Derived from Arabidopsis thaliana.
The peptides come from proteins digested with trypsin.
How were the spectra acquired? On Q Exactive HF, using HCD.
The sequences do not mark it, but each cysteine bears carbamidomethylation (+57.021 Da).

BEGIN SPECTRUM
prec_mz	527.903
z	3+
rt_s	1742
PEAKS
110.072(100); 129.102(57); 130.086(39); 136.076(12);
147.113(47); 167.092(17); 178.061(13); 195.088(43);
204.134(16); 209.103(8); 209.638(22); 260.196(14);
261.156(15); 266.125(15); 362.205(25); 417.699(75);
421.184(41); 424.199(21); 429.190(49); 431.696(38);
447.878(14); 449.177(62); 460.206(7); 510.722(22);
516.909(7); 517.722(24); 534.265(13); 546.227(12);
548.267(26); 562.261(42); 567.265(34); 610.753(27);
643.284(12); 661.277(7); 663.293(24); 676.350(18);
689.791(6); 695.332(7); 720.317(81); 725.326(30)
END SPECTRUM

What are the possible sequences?
(-17.03)-QEAHIYHGDGETGGK
Conf.: almost certain
Not ruled out: none found

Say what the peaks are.
- y1 +K, 147.113
- y2 +G, 204.134
- y3 +G, 261.156
- y4 +T, 362.205
- y6 +GE, 548.267
- y7 +D, 663.293
- y8 +G, 720.317
- y9++ +H, 429.190
- y10++ +Y, 510.722
- y11++ +I, 567.265
- y12+++ +H, 424.199
- y13+++ +A, 447.878
- b4, 449.177
- b5 +I, 562.261
- b6 +Y, 725.326
- b7++ +H, 431.696
- b8++ +G, 460.206
- b9++ +D, 517.722
- b10++ +G, 546.227
- b11++ +E, 610.753
- b12++ +T, 661.277
- b13++ +G, 689.791
- y1-H2O, 129.102
- y1-NH3, 130.086
- y6-NH3++, 266.125
- a4, 421.184
- a5, 534.265
- int(HG-CO), 167.092
- int(HG), 195.088
- int(AH), 209.103
- immonium H, 110.072
- immonium Y, 136.076